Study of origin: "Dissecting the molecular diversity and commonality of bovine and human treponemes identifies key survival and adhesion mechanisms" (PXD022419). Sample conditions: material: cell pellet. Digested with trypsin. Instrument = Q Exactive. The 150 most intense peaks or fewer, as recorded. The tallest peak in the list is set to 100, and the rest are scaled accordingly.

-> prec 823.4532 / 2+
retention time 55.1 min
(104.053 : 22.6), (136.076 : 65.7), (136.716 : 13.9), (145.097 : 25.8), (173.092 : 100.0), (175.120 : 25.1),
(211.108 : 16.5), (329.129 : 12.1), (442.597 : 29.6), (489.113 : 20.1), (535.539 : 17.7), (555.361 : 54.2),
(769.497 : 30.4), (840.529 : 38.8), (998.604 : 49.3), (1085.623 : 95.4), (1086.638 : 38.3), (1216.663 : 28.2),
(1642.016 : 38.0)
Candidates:
* TAVGTMSSAATLPVALR (prob. 0.99)
PTMs: none
Mass error: +3.0 ppm
Backbone bonds with an ion: 8 of 16
Protein: Dicarboxylate/amino acid:cation symporter (HMPREF9195_02032, A0AA87NQA9)
Measured neutral mass: 1644.892 Da
Fragment matches: 175.120 = y1; 555.361 = y5; 769.497 = y7; 840.529 = y8; 998.604 = y10; 1085.623 = y11; 1216.663 = y12; 173.092 = b2; 145.097 = a2; 104.053 = M immonium